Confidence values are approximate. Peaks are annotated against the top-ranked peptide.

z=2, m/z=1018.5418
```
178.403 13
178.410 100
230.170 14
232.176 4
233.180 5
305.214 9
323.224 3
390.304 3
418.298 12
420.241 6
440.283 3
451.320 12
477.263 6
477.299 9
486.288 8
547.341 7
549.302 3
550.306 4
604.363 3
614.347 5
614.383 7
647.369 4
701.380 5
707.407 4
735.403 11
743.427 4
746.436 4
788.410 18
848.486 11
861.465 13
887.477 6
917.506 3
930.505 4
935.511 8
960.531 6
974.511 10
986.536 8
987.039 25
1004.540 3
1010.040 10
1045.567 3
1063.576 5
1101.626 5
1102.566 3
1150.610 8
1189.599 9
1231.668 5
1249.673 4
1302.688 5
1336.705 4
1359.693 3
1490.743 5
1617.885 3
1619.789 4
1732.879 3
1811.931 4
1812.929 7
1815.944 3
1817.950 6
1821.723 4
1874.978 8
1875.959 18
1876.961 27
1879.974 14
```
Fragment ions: 451.32 is y1, 614.38 is y2, 743.43 is y3, 477.26 is b2, 647.37 is b4, 746.44 is b5, 861.47 is b6, 960.53 is b7, 986.54 is precursor-CH4SO^2, 305.21 is tag ion
Match: [+304.2071]-GDGLVDVM[+15.9949]WEYK[+304.2071] 90%
Mods: a TMTpro tag on the N-terminus, oxidation on M8 and a TMTpro tag on K12; Molecular formula: C80[13C]14H144N16[15N]4O27S; Precursor error: +5.3 ppm; Share of listed intensity explained: 13%; Bond coverage: 8 of 11; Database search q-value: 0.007; From protein: CD2 antigen cytoplasmic tail-binding protein 2 (CD2BP2, O95400); Neutral mass: 2035.069 Da; Residues whose order the peaks leave open: G1-D2, G3-L4, M8-W9

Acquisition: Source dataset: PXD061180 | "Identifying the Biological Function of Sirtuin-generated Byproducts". The analysed material came from Homo sapiens. Recorded for this sample: strain: HCT116; material: cell lysate; extract: soluble fraction after 48-58 °C heat gradient; multiplexed treatments: water control, O-acetyl-ADP-ribose, ADP-ribose, nicotinamide, NAD, AMP (1 mM each). The peptides result from digestion with trypsin. Acquisition: HCD on Orbitrap Fusion Lumos.